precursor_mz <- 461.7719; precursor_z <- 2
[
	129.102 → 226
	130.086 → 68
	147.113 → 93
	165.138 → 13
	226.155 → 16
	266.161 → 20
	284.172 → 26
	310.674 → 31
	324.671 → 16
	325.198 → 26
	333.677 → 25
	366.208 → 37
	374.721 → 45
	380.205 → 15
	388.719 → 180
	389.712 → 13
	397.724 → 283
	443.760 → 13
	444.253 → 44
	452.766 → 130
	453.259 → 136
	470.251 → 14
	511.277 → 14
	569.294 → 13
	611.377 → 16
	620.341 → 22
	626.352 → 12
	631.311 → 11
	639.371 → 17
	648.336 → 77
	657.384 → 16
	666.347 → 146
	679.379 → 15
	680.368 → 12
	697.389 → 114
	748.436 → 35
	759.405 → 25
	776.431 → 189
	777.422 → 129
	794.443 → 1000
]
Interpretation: KPARWHK
Certainty: confident, 99%
Mods: none | Calculated mass: 921.5297 Da | Error: -0.5 ppm | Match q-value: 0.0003 | Observed mass: 921.529 Da | Termini: one end was not made by the enzyme
Fragment assignments: 147.11 (y1+), 284.17 (y2+), 470.25 (y3+), 626.35 (y4+), 697.39 (y5+), 794.44 (y6+), 397.72 (y6++), 226.16 (b2+), 639.37 (b5+), 776.43 (b6+), 388.72 (b6++), 129.10 (y1-H2O+), 130.09 (y1-NH3+), 266.16 (y2-H2O+), 680.37 (y5-NH3+), 777.42 (y6-NH3+), 759.41 (b6-NH3+), 380.21 (b6-NH3++), 611.38 (a5+), 748.44 (a6+), 452.77 (precursor-H2O++), 453.26 (precursor-NH3++), 325.20 (int(PAR)), 511.28 (int(PARW)), 648.34 (int(PARWH))

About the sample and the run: The protein sample was treated with trypsin for digestion. Spectra were recorded on Orbitrap Exploris 480 using HCD fragmentation.